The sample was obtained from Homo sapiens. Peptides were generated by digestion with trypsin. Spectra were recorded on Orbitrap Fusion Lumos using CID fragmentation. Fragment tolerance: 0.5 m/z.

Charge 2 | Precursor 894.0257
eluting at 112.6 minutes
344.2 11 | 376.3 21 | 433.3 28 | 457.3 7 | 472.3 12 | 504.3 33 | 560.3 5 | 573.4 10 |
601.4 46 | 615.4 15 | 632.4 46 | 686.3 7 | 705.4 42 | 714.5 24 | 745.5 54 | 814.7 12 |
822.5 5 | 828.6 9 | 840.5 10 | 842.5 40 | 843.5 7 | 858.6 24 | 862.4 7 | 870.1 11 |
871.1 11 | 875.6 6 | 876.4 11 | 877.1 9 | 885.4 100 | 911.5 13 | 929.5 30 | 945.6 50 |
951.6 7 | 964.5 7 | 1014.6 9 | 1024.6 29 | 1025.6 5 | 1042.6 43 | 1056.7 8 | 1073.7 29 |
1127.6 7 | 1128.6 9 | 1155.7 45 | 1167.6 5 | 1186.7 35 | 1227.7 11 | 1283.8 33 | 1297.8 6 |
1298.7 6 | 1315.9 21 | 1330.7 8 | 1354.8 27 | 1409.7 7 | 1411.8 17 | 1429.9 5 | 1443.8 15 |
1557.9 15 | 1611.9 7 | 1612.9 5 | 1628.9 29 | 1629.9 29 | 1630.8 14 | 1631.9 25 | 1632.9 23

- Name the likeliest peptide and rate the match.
  (+229.16)-NQELQSIIQAGK(+229.16)
Assignment confidence: confident

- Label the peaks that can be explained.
  376.3: y1, 433.3: y2, 504.3: y3, 632.4: y4, 745.5: y5, 858.6: y6, 945.6: y7, 1073.7: y8, 1186.7: y9, 1315.9: y10, 1443.8: y11, 344.2: b1, 472.3: b2, 601.4: b3, 714.5: b4, 842.5: b5, 929.5: b6, 1042.6: b7, 1155.7: b8, 1283.8: b9, 1354.8: b10, 1411.8: b11, 615.4: y4-NH3, 1056.7: y8-NH3, 1297.8: y10-H2O, 1298.7: y10-NH3, 911.5: b6-H2O, 1024.6: b7-H2O, 573.4: a3, 686.3: a4, 1014.6: a7, 885.4: parent-H2O^2, 843.5: b5 13C

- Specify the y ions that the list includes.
  y1, y2, y3, y4, y5, y6, y7, y8, y9, y10 and y11.

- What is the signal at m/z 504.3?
  Peak at m/z 504.3, assigned y3: the last 3 residues (AGK), charge 1+.

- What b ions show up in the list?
  b1, b2, b3, b4, b5, b6, b7, b8, b9, b10 and b11.

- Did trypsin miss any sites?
  No.